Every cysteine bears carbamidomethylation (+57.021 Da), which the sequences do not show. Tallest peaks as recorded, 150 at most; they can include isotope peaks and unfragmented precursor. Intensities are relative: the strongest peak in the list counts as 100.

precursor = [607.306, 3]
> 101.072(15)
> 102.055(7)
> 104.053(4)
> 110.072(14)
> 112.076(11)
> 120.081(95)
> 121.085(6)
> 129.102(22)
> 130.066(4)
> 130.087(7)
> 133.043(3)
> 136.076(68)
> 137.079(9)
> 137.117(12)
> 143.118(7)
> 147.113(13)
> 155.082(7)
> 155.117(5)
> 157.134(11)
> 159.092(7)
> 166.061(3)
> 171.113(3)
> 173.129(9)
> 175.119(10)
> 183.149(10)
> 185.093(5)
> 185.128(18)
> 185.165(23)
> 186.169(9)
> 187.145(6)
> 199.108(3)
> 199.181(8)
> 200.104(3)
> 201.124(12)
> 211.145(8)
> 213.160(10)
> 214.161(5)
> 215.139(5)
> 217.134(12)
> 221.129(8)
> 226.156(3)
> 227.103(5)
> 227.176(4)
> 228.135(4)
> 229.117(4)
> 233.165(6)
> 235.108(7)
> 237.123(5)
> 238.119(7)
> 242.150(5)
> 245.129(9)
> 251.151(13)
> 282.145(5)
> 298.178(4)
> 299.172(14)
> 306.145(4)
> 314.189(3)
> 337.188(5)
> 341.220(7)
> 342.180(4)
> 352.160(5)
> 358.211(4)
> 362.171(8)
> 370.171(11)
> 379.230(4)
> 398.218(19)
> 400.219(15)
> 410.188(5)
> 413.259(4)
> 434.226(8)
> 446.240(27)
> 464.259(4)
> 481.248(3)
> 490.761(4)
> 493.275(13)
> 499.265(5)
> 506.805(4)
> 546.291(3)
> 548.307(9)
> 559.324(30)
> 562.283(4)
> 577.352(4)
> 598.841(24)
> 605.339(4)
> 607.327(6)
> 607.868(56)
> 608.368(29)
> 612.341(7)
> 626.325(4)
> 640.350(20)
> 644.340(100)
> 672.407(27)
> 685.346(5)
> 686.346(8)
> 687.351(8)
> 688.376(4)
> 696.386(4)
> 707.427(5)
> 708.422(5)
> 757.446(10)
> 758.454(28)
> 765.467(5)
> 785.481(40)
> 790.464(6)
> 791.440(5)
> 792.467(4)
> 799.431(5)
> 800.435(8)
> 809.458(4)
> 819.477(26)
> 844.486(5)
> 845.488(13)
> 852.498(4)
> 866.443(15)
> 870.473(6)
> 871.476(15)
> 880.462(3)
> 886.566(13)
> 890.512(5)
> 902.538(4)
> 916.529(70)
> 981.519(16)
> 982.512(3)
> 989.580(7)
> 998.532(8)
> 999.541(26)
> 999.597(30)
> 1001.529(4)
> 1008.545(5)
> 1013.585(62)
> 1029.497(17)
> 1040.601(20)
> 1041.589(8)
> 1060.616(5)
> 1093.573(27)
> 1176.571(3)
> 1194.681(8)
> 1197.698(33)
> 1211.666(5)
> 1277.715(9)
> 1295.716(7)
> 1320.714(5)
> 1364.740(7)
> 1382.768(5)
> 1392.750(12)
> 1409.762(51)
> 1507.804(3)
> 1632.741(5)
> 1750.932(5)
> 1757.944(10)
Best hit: IIHEFPEYFPFGTGR[Label:13C(6)15N(4)]
Est. probability: 95%
Theoretical neutral mass: 1818.8969 Da
Matched intensity: 23%
Cleavages seen: 9 of 14
Organism: Gallus gallus
Precursor neutral mass: 1818.896 Da
Annotated peaks:
m/z 102.06: imm E
m/z 110.07: imm H
m/z 120.08: imm F
m/z 121.09: imm F isotope
m/z 136.08: imm Y
m/z 137.08: imm Y isotope
m/z 185.13: y1
m/z 199.18: a2
m/z 227.18: b2
m/z 242.15: y2
m/z 306.15: internal FGT
m/z 400.22: y4
m/z 493.28: b4
m/z 626.33: y6-H2O
m/z 640.35: b5
m/z 644.34: y6
m/z 866.44: b7
m/z 1029.50: b8
m/z 1176.57: b9

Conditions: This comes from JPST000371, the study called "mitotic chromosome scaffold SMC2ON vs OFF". Sample species: Gallus gallus. Conditions of this sample: material: mitotic chromosome scaffold; silac mix: SMC2 on versus SMC2 off. Proteolytic enzyme: trypsin. Instrument: LTQ Orbitrap Velos.